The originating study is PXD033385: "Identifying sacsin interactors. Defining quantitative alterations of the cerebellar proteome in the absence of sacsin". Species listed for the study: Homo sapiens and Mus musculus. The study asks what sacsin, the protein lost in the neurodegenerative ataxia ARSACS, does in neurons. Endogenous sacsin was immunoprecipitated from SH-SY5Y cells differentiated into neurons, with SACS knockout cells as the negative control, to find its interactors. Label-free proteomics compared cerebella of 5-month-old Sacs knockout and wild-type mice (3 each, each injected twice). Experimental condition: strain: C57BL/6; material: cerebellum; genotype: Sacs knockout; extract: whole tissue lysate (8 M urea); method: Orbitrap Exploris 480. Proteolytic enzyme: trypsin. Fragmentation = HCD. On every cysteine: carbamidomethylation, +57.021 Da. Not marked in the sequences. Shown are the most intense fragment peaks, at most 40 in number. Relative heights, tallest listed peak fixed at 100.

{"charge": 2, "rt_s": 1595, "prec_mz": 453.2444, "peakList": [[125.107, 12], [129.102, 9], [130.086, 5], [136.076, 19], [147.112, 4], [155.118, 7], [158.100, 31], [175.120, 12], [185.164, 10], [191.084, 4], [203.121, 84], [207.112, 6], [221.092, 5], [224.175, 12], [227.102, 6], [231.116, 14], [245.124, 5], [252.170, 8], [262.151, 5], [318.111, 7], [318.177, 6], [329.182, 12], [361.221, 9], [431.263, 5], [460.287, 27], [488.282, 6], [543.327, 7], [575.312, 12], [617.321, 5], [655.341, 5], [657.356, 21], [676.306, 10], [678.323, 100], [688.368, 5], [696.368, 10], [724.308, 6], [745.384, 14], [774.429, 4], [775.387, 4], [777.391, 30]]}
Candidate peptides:
- KFEPWAK: speculative
- KMELQEK: speculative
Matched peaks (best match): 129.102 y1-H2O | 130.086 y1-NH3 | 147.112 y1 | 777.391 y6